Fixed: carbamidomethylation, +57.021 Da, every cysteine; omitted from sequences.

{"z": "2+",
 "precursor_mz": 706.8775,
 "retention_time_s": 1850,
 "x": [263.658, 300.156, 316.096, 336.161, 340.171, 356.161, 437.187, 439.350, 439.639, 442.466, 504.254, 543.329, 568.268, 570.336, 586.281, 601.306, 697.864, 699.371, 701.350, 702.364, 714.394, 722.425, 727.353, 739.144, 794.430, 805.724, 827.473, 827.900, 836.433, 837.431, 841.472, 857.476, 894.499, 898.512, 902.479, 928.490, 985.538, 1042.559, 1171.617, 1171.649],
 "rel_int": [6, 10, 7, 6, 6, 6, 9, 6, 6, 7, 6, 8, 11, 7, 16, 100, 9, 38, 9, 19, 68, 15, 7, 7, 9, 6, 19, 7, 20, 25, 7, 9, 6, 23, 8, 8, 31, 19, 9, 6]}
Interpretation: LEGAGSALLPGQSGR
Certainty: 99%
Molecular formula: C59H101N19O21 | Theoretical neutral mass: 1411.7419 Da | Error: -1.1 ppm | Species: Caulobacter vibrioides | Residues the ladder does not order: L1-G3, G11-R15
Fragment ions: 300.16 = b3+, 504.25 = y5+, 568.27 = b7-H2O+, 586.28 = b7+, 601.31 = y6+, 697.86 = precursor-H2O++, 699.37 = b8+, 714.39 = y7+, 794.43 = b9-H2O+, 827.47 = y8+, 898.51 = y9+, 985.54 = y10+, 1042.56 = y11+

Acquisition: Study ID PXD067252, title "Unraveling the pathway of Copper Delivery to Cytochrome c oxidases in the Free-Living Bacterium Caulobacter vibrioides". Species sampled: Caulobacter vibrioides NA1000. Sample conditions: strain: NA1000; material: whole cells. The digest was prepared with trypsin. Which instrument? timsTOF Pro.